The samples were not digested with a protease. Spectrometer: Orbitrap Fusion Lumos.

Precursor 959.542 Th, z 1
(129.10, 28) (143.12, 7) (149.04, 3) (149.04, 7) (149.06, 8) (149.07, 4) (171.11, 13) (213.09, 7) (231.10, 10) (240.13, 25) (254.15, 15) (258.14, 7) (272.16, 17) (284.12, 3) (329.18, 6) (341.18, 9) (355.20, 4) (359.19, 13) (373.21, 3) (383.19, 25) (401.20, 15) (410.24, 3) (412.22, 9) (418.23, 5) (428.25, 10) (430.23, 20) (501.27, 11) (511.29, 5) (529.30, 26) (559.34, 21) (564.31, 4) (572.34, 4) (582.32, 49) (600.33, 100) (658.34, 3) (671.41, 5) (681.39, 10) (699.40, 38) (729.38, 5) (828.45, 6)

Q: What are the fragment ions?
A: 143.12: a2; 171.11: b2; 213.09: TE-H2O internal; 231.10: TE internal; 240.13: EK-H2O internal; 258.14: EK internal; 272.16: b3; 329.18: EKA internal; 341.18: TEK-H2O internal; 359.19: TEK internal; 373.21: a4; 383.19: b4-H2O; 401.20: b4; 428.25: EKAV internal; 430.23: ATEK internal; 511.29: b5-H2O; 529.30: b5; 559.34: y5; 572.34: a6; 582.32: b6-H2O; 600.33: b6; 671.41: a7; 681.39: b7-H2O; 699.40: b7; 828.45: b8

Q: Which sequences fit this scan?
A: {"VATEKAVEL": "confident, 99%"}

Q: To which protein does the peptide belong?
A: Transketolase (TKT, P29401), residues 452 to 460.